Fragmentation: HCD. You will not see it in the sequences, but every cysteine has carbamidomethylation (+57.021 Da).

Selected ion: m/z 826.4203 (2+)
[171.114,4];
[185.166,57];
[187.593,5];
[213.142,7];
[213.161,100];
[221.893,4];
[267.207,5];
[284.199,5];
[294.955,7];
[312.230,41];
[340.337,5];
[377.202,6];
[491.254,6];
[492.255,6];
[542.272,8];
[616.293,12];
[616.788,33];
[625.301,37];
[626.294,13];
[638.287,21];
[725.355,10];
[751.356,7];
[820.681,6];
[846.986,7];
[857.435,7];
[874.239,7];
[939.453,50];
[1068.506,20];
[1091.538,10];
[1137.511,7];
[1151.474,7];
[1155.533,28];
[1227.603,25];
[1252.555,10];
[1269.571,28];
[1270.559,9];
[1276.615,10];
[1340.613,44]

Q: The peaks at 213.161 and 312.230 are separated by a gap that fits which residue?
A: A gap of 99.069 fits valine (V), residue mass 99.068.

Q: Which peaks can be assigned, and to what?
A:
377.202 → y3
491.254 → y4
638.287 → y5
939.453 → y8
1068.506 → y9
1155.533 → y10
1269.571 → y11
1340.613 → y12
213.161 → b2
312.230 → b3
1091.538 → y10-CH4SO
1137.511 → y10-H2O
1252.555 → y11-NH3
626.294 → y11-H2O^2
1276.615 → y12-CH4SO
185.166 → a2
171.114 → VA internal
284.199 → LVA internal

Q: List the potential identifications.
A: VLVANSESTLM(+15.99)NTEK [0.99]